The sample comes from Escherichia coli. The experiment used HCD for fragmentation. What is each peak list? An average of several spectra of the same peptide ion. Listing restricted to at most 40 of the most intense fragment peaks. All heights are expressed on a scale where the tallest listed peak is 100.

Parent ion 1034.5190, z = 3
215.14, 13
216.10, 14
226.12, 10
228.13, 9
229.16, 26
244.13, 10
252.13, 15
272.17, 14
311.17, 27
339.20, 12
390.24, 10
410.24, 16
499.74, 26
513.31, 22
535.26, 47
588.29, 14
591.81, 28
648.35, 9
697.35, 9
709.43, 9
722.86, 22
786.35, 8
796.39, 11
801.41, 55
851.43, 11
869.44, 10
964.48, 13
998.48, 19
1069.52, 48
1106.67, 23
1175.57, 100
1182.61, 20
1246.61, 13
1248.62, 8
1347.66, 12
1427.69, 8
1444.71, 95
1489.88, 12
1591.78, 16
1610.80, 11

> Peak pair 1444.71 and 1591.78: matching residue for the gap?
Observed 147.07, residue mass 147.07, matched to phenylalanine (F).

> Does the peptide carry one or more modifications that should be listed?
No modifications to list.

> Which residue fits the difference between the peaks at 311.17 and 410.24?
That is a gap of 99.07, so it matches valine (V) (residue mass 99.07).

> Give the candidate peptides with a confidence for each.
- NPVVSAETAEALLSQFPTAPNYPQADGSVK, high

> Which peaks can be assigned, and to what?
216.10: SQ internal; 226.12: PQ internal; 229.16: y2-NH3; 244.13: y5-H2O^2; 311.17: b3; 390.24: y4; 410.24: b4; 588.29: y11^2; 697.35: b7; 722.86: y14^2; 796.39: y15^2; 801.41: y8; 851.43: b9-H2O; 869.44: b9; 964.48: y9; 998.48: b10; 1069.52: b11; 1175.57: y11; 1182.61: b12; 1246.61: y12; 1347.66: y13; 1427.69: y14-NH3; 1444.71: y14; 1591.78: y15

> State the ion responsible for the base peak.
You are looking at y11 at m/z 1175.57, which corresponds to the last 11 residues (PNYPQADGSVK), charge 1+.